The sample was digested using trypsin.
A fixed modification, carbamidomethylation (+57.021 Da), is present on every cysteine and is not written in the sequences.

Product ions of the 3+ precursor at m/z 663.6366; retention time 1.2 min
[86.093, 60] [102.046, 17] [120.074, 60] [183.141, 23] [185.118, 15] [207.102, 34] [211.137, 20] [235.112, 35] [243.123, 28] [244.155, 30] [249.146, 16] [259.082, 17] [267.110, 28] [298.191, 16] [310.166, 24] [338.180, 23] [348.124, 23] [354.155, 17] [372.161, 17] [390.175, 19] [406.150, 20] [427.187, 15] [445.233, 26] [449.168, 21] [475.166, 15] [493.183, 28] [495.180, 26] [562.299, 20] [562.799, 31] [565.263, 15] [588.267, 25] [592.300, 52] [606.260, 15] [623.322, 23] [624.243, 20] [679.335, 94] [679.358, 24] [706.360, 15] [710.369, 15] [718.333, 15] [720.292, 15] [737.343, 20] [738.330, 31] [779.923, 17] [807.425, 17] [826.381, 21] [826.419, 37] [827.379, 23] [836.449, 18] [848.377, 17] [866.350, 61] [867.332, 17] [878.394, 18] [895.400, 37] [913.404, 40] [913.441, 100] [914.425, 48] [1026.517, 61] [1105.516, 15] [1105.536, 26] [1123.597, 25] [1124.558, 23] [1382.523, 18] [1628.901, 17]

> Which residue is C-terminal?
Residue: lysine (K).

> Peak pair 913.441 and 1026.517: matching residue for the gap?
The difference is 113.076, which corresponds to leucine or isoleucine (L/I), residue mass 113.084.

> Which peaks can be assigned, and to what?
445.233,y4
592.300,y5 +F
679.335,y6 +S
826.419,y7 +F
913.441,y8 +S
1026.517,y9 +L
1123.597,y10 +P
562.299,y10++
624.243,b5
866.350,b7 +LE

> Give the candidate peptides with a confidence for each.
MSFEELEPLSFSFNSPK (secure, 99%)

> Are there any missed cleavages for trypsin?
None present.

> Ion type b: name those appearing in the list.
b5 and b7.

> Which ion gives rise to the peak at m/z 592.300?
The peak at m/z 592.300 comes from y5, that is, the last 5 residues (FNSPK), charge 1+.